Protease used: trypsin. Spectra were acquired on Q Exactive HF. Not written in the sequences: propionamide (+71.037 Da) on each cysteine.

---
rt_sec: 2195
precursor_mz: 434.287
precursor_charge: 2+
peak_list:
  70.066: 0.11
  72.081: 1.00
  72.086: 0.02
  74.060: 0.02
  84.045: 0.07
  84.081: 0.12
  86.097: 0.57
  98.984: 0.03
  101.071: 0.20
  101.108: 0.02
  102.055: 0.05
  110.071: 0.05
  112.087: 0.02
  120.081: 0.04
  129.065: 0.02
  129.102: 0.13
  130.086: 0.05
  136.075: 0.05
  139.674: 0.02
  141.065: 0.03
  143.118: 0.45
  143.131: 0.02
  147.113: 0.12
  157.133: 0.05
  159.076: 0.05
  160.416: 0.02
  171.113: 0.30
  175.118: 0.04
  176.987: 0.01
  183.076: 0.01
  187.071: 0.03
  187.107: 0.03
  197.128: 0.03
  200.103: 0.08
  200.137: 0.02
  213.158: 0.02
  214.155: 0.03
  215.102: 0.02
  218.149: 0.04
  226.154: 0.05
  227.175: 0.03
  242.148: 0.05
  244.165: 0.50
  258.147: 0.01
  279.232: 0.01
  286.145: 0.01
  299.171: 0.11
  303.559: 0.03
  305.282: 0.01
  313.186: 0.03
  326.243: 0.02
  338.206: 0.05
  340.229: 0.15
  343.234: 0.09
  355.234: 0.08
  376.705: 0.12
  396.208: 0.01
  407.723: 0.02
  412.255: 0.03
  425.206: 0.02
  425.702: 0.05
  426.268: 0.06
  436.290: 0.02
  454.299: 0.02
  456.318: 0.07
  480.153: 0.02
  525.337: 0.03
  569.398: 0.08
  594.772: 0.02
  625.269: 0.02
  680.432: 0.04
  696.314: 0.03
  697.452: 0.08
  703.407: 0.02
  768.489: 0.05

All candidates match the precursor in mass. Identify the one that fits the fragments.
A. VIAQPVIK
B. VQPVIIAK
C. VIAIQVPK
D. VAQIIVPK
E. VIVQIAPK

Candidate D, VAQIIVPK. b and y ions matched to peaks: 5 for A, 3 for B, 6 for C, 9 for D and 4 for E.

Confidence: near certain, 99%
Labelled peaks: y1 +K at 147.113 | y2 +P at 244.165 | y3 +V at 343.234 | y4 +I at 456.318 | y5 +I at 569.398 | b2 +VA at 171.113 | b3 +Q at 299.171 | b4 +I at 412.255 | b5 +I at 525.337 | y1-H2O at 129.102 | y1-NH3 at 130.086 | y2-H2O at 226.154 | y6-NH3 at 680.432 | a2 at 143.118 | int(VP) at 197.128 | int(AQ) at 200.103 | int(IV) at 213.158 | int(QI-CO) at 214.155 | int(II) at 227.175 | int(QI) at 242.148 | int(AQI) at 313.186 | int(IIV) at 326.243 | int(QII) at 355.234 | int(AQII) at 426.268 | int(QIIV) at 454.299 | P immonium at 70.066 | V immonium at 72.081 | Q-NH3 immonium at 84.045 | K-NH3 immonium at 84.081 | L/I immonium at 86.097 | Q immonium at 101.071 | K immonium at 101.108